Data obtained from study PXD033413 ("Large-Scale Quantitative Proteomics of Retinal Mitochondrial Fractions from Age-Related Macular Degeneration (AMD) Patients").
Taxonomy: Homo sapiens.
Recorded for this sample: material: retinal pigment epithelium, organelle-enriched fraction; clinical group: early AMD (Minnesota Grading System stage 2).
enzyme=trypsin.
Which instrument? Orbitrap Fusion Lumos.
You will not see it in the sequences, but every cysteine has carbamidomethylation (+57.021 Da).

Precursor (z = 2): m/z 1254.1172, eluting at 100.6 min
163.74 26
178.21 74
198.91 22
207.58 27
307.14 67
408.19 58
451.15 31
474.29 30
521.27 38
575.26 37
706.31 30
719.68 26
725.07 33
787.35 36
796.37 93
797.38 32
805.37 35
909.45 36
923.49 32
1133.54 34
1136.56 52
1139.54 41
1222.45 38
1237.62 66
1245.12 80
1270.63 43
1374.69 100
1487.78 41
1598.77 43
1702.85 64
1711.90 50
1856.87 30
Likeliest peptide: TKTEDMVSQLHTNLLGSMLTCK
Estimated confidence: confident
Modifications: only the fixed ones | Formula: C104H179N29O36S3 | Mass error: -1.2 ppm | Bonds covered: 13 of 21 | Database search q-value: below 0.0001 | Precursor neutral mass: 2506.220 Da | Stretches of unproven order: T1-K2, T3-D5, S8-Q9, N13-L14, G16-M18, C21-K22
Matched peaks: y2 307.14; y3 408.19; y4 521.27; y7 796.37; y8 909.45; y10 1136.56; y11 1237.62; y12 1374.69; y13 1487.78; y15 1702.85; y20^2+ 1139.54; b5 575.26; b6 706.31; b7 805.37; b10 1133.54; b11 1270.63; b14 1598.77; b15 1711.90; b7-H2O 787.35; prec-H2O^2+ 1245.12